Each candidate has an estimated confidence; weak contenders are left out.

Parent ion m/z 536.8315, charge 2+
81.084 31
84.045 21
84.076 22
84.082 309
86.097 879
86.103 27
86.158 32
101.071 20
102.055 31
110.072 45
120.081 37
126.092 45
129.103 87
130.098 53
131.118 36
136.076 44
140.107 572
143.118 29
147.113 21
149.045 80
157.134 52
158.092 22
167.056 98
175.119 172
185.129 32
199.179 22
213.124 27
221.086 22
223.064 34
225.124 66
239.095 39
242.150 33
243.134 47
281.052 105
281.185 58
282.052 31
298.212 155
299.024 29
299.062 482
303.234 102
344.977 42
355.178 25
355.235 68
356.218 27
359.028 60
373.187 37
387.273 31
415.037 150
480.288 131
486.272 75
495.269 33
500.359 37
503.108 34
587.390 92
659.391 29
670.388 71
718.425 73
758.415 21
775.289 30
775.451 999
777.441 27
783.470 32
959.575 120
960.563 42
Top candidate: LK[Propionyl]GMSLLVR
Assignment confidence: 90%
Mods: propionylation on K2; Molecular formula: C48H89N13O12S; Theoretical neutral mass: 1071.6474 Da; Precursor mass error: +0.9 ppm; Explained intensity: 47%; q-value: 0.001; Precursor neutral mass: 1071.648 Da
Peak assignments:
- imm L/I, 86.097
- y_1-NH3, 158.092
- y_1, 175.119
- int K[Propionyl]G, 242.150
- b_2-NH3, 281.185
- b_2, 298.212
- b_3, 355.235
- y_3, 387.273
- y_8²⁺, 480.288
- b_4, 486.272
- y_4, 500.359
- y_5, 587.390
- y_6, 718.425
- y_7-NH3, 758.415
- y_7, 775.451
- y_8, 959.575

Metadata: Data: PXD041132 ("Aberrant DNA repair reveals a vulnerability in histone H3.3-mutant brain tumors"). Source organism: Homo sapiens. Enzyme used for proteolysis: trypsin. Run on Q Exactive HF, fragmented with HCD.